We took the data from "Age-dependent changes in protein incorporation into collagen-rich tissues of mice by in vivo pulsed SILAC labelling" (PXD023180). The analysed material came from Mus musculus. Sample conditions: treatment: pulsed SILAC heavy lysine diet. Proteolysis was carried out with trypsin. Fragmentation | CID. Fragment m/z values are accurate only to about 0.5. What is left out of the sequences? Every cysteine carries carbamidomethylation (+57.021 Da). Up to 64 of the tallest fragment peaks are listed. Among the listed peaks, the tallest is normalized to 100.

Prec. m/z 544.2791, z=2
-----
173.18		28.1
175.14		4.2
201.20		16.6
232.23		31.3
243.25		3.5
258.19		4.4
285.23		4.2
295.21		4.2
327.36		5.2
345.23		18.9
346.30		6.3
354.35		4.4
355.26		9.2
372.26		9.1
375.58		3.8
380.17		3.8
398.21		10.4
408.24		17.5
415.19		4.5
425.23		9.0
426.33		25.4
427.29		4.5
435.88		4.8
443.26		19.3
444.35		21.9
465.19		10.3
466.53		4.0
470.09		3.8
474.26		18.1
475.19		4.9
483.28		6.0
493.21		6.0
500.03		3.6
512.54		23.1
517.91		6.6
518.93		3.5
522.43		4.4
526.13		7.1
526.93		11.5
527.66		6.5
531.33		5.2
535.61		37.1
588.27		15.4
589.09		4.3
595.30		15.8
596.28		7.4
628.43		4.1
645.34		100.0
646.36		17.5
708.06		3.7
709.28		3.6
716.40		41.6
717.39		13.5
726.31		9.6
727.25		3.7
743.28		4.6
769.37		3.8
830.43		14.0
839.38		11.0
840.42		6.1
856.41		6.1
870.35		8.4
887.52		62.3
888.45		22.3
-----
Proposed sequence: SLGNAGNEIGR
How sure: firm, 99%
Precursor mass error: +1.7 ppm | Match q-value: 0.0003 | Organism: Mus musculus | Precursor neutral mass: 1086.544 Da
Fragment annotation: y(6) = 645.34, y(9) = 887.52, y(7) = 716.40, prec-H2O 2+ = 535.61, y(2) = 232.23, a(2) = 173.18, y(9) isotope = 888.45, y(9) 2+ = 444.35, b(5) = 443.26, y(3) = 345.23, y(4) = 474.26, y(6) isotope = 646.36, b(2) = 201.20, y(5) = 588.27, y(8) = 830.43, y(7) isotope = 717.39, b(9)-NH3 = 839.38, b(8)-NH3 = 726.31, b(4)-NH3 = 355.26, b(4) = 372.26, b(5)-H2O = 425.23, b(9) = 856.41, b(9)-NH3 isotope = 840.42, b(6)-NH3 = 483.28, y(4) isotope = 475.19, b(8) = 743.28, b(4)-H2O = 354.35, b(3) = 258.19, y(5) isotope = 589.09, y(1) = 175.14, b(8)-NH3 isotope = 727.25